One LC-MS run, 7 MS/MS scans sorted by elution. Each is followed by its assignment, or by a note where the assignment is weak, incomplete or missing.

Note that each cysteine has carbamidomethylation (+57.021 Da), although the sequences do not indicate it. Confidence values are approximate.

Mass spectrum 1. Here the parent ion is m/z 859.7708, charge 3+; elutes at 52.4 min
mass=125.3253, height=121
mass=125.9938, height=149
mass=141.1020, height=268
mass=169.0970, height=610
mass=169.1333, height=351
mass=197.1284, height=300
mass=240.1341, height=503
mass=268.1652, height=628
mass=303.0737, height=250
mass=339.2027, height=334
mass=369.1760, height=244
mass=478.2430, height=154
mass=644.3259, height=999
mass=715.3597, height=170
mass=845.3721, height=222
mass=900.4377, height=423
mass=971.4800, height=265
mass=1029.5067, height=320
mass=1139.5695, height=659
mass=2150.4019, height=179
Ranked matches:
1) IANPDAYAAAAPVAAAPAAGGAAPAAEEK 0.60
2) anything else 0.40
Annotation:
mass=125.3253, height=121 (?)
mass=125.9938, height=149 (?)
mass=141.1020, height=268 (?)
mass=169.0970, height=610 (?)
mass=169.1333, height=351 (?)
mass=197.1284, height=300 (?)
mass=240.1341, height=503 (int(AAP))
mass=268.1652, height=628 (int(APV))
mass=303.0737, height=250 (?)
mass=339.2027, height=334 (int(AAPV))
mass=369.1760, height=244 (int(PAAE))
mass=478.2430, height=154 (?)
mass=644.3259, height=999 (y6)
mass=715.3597, height=170 (y7)
mass=845.3721, height=222 (?)
mass=900.4377, height=423 (y10)
mass=971.4800, height=265 (y11)
mass=1029.5067, height=320 (b11)
mass=1139.5695, height=659 (y13)
mass=2150.4019, height=179 (?)

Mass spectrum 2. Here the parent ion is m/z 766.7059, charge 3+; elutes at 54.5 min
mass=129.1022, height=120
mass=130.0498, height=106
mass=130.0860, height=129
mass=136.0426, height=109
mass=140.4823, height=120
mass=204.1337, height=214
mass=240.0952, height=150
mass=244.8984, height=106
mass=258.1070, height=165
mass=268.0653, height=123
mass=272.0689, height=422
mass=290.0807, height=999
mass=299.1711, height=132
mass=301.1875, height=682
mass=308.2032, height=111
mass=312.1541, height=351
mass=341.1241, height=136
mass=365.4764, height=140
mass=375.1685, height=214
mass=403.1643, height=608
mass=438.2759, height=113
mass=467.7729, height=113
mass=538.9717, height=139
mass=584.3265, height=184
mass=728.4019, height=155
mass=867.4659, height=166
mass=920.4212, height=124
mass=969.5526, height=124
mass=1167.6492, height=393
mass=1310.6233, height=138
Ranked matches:
1) [Formyl]-TCLLEQENDPTQLRSPSPGK 0.40
2) anything else 0.60
Annotation:
mass=129.1022, height=120 (y1-H2O)
mass=130.0498, height=106 (b1)
mass=130.0860, height=129 (y1-NH3)
mass=136.0426, height=109 (?)
mass=140.4823, height=120 (?)
mass=204.1337, height=214 (y2)
mass=240.0952, height=150 (?)
mass=244.8984, height=106 (?)
mass=258.1070, height=165 (int(EQ))
mass=268.0653, height=123 (?)
mass=272.0689, height=422 (b2-H2O)
mass=290.0807, height=999 (b2)
mass=299.1711, height=132 (?)
mass=301.1875, height=682 (y3)
mass=308.2032, height=111 (?)
mass=312.1541, height=351 (?)
mass=341.1241, height=136 (?)
mass=365.4764, height=140 (?)
mass=375.1685, height=214 (a3)
mass=403.1643, height=608 (b3)
mass=438.2759, height=113 (?)
mass=467.7729, height=113 (?)
mass=538.9717, height=139 (?)
mass=584.3265, height=184 (y11++)
mass=728.4019, height=155 (y7)
mass=867.4659, height=166 (?)
mass=920.4212, height=124 (?)
mass=969.5526, height=124 (y9)
mass=1167.6492, height=393 (y11)
mass=1310.6233, height=138 (?)

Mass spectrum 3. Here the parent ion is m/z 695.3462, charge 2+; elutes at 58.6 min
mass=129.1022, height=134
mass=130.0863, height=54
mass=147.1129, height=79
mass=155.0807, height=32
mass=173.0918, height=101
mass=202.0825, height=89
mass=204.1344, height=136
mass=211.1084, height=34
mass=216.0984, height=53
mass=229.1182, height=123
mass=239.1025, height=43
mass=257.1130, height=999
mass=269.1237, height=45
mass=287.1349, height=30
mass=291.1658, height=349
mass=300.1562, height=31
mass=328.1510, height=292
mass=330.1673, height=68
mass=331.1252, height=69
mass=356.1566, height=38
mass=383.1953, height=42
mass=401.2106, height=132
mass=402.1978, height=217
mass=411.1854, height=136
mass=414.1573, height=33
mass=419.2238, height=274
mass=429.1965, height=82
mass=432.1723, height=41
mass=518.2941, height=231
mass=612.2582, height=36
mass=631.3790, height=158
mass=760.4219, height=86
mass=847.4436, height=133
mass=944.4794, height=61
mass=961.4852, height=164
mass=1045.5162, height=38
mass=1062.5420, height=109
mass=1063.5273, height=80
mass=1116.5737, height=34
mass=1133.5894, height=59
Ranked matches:
1) [Formyl]-EVATNSELVQSGK 0.85
2) anything else 0.15
Molecular formula: C57H96N16O24
Theoretical neutral mass: 1388.6783 Da
Annotation:
mass=129.1022, height=134 (y1-H2O)
mass=130.0863, height=54 (y1-NH3)
mass=147.1129, height=79 (y1)
mass=155.0807, height=32 (int(AT-H2O))
mass=173.0918, height=101 (int(AT))
mass=202.0825, height=89 (int(NS))
mass=204.1344, height=136 (y2)
mass=211.1084, height=34 (?)
mass=216.0984, height=53 (int(TN))
mass=229.1182, height=123 (a2)
mass=239.1025, height=43 (b2-H2O)
mass=257.1130, height=999 (b2)
mass=269.1237, height=45 (int(ATN-H2O))
mass=287.1349, height=30 (int(ATN))
mass=291.1658, height=349 (y3)
mass=300.1562, height=31 (a3)
mass=328.1510, height=292 (b3)
mass=330.1673, height=68 (int(SEL))
mass=331.1252, height=69 (int(NSE))
mass=356.1566, height=38 (?)
mass=383.1953, height=42 (?)
mass=401.2106, height=132 (y4-H2O)
mass=402.1978, height=217 (y4-NH3)
mass=411.1854, height=136 (b4-H2O)
mass=414.1573, height=33 (?)
mass=419.2238, height=274 (y4)
mass=429.1965, height=82 (b4)
mass=432.1723, height=41 (int(TNSE))
mass=518.2941, height=231 (y5)
mass=612.2582, height=36 (b6-H2O)
mass=631.3790, height=158 (y6)
mass=760.4219, height=86 (y7)
mass=847.4436, height=133 (y8)
mass=944.4794, height=61 (y9-NH3)
mass=961.4852, height=164 (y9)
mass=1045.5162, height=38 (y10-NH3)
mass=1062.5420, height=109 (y10)
mass=1063.5273, height=80 (?)
mass=1116.5737, height=34 (?)
mass=1133.5894, height=59 (y11)

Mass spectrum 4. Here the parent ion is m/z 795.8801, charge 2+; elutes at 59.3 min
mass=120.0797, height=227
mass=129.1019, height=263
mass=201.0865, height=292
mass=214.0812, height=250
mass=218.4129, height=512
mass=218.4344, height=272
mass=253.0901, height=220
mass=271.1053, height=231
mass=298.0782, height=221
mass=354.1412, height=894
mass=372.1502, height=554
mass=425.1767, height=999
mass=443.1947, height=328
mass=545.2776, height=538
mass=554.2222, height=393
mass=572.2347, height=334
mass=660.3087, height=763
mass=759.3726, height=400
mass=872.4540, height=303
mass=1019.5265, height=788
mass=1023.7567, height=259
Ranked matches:
1) [Formyl]-NAGTAEFLVDQQNR 0.90
Molecular formula: C66H103N21O25
Theoretical neutral mass: 1589.7434 Da
Source protein: Pyruvate carboxylase (KXV57_001557, A0A8H4IDC9)
Species: Aspergillus fumigatus
Annotation:
mass=120.0797, height=227 (immonium F)
mass=129.1019, height=263 (?)
mass=201.0865, height=292 (int(AE))
mass=214.0812, height=250 (b2)
mass=218.4129, height=512 (?)
mass=218.4344, height=272 (?)
mass=253.0901, height=220 (b3-H2O)
mass=271.1053, height=231 (b3)
mass=298.0782, height=221 (?)
mass=354.1412, height=894 (b4-H2O)
mass=372.1502, height=554 (b4)
mass=425.1767, height=999 (b5-H2O)
mass=443.1947, height=328 (b5)
mass=545.2776, height=538 (y4)
mass=554.2222, height=393 (b6-H2O)
mass=572.2347, height=334 (b6)
mass=660.3087, height=763 (y5)
mass=759.3726, height=400 (y6)
mass=872.4540, height=303 (y7)
mass=1019.5265, height=788 (y8)
mass=1023.7567, height=259 (?)

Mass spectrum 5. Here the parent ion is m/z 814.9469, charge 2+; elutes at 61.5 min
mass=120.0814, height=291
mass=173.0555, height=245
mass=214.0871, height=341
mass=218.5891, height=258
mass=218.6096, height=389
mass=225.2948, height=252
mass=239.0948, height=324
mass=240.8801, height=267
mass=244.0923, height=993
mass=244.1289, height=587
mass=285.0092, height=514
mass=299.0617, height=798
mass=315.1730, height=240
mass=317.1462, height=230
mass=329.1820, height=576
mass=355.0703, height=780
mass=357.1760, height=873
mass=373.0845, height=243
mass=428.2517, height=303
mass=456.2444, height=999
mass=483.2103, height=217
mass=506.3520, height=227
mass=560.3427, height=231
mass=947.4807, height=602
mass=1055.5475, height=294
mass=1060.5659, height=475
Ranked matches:
1) N[Deamidated]GAIVIIGGGDTATVAAK 0.90
Molecular formula: C70H121N19O25
Theoretical neutral mass: 1627.8781 Da
Source protein: Phosphoglycerate kinase (KXV57_008726, A0A229Y6Z5)
Species: Aspergillus fumigatus
Annotation:
mass=120.0814, height=291 (?)
mass=173.0555, height=245 (b2)
mass=214.0871, height=341 (?)
mass=218.5891, height=258 (?)
mass=218.6096, height=389 (?)
mass=225.2948, height=252 (?)
mass=239.0948, height=324 (?)
mass=240.8801, height=267 (?)
mass=244.0923, height=993 (b3)
mass=244.1289, height=587 (?)
mass=285.0092, height=514 (?)
mass=299.0617, height=798 (?)
mass=315.1730, height=240 (?)
mass=317.1462, height=230 (?)
mass=329.1820, height=576 (a4)
mass=355.0703, height=780 (?)
mass=357.1760, height=873 (b4)
mass=373.0845, height=243 (?)
mass=428.2517, height=303 (a5)
mass=456.2444, height=999 (b5)
mass=483.2103, height=217 (?)
mass=506.3520, height=227 (?)
mass=560.3427, height=231 (y6)
mass=947.4807, height=602 (y11)
mass=1055.5475, height=294 (?)
mass=1060.5659, height=475 (y12)

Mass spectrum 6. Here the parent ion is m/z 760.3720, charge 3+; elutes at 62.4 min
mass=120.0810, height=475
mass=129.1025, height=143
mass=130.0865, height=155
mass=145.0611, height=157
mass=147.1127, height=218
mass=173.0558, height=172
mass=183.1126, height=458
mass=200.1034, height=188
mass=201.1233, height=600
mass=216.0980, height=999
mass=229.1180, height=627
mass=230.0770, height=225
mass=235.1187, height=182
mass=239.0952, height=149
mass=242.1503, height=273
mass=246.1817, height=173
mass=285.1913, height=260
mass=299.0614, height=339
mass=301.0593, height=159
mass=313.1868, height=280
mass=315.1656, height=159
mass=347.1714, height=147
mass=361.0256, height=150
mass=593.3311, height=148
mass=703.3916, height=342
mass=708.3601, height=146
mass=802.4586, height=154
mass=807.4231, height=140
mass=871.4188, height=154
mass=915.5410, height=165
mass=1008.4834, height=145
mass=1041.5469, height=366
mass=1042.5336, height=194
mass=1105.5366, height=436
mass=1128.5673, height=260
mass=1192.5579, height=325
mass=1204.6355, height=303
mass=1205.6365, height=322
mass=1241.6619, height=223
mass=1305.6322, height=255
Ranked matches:
1) LDGGN[Deamidated]GFAGAIISPHYDSM[Oxidation]LVK 0.90
Molecular formula: C101H155N25O33S
Theoretical neutral mass: 2278.0940 Da
Source protein: Pyruvate carboxylase (KXV57_001557, A0A8H4IDC9)
Species: Aspergillus fumigatus
Annotation:
mass=120.0810, height=475 (immonium F)
mass=129.1025, height=143 (y1-H2O)
mass=130.0865, height=155 (y1-NH3)
mass=145.0611, height=157 (?)
mass=147.1127, height=218 (y1)
mass=173.0558, height=172 (?)
mass=183.1126, height=458 (?)
mass=200.1034, height=188 (int(AGA))
mass=201.1233, height=600 (a2)
mass=216.0980, height=999 (?)
mass=229.1180, height=627 (b2)
mass=230.0770, height=225 (int(DGG))
mass=235.1187, height=182 (?)
mass=239.0952, height=149 (?)
mass=242.1503, height=273 (int(GAI))
mass=246.1817, height=173 (y2)
mass=285.1913, height=260 (?)
mass=299.0614, height=339 (?)
mass=301.0593, height=159 (?)
mass=313.1868, height=280 (int(AGAI))
mass=315.1656, height=159 (?)
mass=347.1714, height=147 (int(FAGA))
mass=361.0256, height=150 (?)
mass=593.3311, height=148 (y5)
mass=703.3916, height=342 (?)
mass=708.3601, height=146 (y6)
mass=802.4586, height=154 (?)
mass=807.4231, height=140 (y7-CH4SO)
mass=871.4188, height=154 (y7)
mass=915.5410, height=165 (?)
mass=1008.4834, height=145 (y8)
mass=1041.5469, height=366 (?)
mass=1042.5336, height=194 (?)
mass=1105.5366, height=436 (y9)
mass=1128.5673, height=260 (y10-CH4SO)
mass=1192.5579, height=325 (y10)
mass=1204.6355, height=303 (?)
mass=1205.6365, height=322 (?)
mass=1241.6619, height=223 (?)
mass=1305.6322, height=255 (y11)

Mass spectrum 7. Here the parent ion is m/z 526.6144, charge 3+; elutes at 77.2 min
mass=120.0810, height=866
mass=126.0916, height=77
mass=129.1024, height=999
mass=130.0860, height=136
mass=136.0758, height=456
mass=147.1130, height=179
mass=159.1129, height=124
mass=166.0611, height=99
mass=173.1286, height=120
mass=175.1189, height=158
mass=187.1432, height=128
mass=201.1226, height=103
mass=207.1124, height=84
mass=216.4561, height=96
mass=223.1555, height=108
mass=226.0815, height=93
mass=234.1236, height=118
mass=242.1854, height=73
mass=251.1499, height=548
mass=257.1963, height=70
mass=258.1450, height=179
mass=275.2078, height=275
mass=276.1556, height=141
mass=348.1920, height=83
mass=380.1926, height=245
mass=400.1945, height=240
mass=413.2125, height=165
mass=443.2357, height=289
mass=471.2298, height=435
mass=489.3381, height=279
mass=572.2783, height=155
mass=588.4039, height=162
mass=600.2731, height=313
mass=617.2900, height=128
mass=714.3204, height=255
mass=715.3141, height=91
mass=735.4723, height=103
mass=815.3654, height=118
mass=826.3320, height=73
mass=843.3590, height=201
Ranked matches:
1) [Formyl]-RTNAENEFVTIKK 0.80
2) anything else 0.20
Annotation:
mass=120.0810, height=866 (immonium F)
mass=126.0916, height=77 (?)
mass=129.1024, height=999 (y1-H2O)
mass=130.0860, height=136 (y1-NH3)
mass=136.0758, height=456 (?)
mass=147.1130, height=179 (y1)
mass=159.1129, height=124 (?)
mass=166.0611, height=99 (?)
mass=173.1286, height=120 (int(VT-CO))
mass=175.1189, height=158 (?)
mass=187.1432, height=128 (?)
mass=201.1226, height=103 (int(VT))
mass=207.1124, height=84 (?)
mass=216.4561, height=96 (?)
mass=223.1555, height=108 (?)
mass=226.0815, height=93 (?)
mass=234.1236, height=118 (?)
mass=242.1854, height=73 (int(IK))
mass=251.1499, height=548 (?)
mass=257.1963, height=70 (y2-H2O)
mass=258.1450, height=179 (?)
mass=275.2078, height=275 (y2)
mass=276.1556, height=141 (?)
mass=348.1920, height=83 (int(FVT))
mass=380.1926, height=245 (?)
mass=400.1945, height=240 (b3)
mass=413.2125, height=165 (?)
mass=443.2357, height=289 (a4)
mass=471.2298, height=435 (b4)
mass=489.3381, height=279 (y4)
mass=572.2783, height=155 (a5)
mass=588.4039, height=162 (y5)
mass=600.2731, height=313 (b5)
mass=617.2900, height=128 (?)
mass=714.3204, height=255 (b6)
mass=715.3141, height=91 (?)
mass=735.4723, height=103 (y6)
mass=815.3654, height=118 (a7)
mass=826.3320, height=73 (b7-NH3)
mass=843.3590, height=201 (b7)

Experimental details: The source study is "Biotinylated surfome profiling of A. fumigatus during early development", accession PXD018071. In terms of species, the sample is from Aspergillus fumigatus CEA10. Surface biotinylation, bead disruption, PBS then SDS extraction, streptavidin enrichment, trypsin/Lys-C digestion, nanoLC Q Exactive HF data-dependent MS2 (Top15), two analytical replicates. Recorded for this sample: strain: CEA10; extract: SDS buffer extract. The peptides come from proteins digested with trypsin. MS instrument: Q Exactive HF.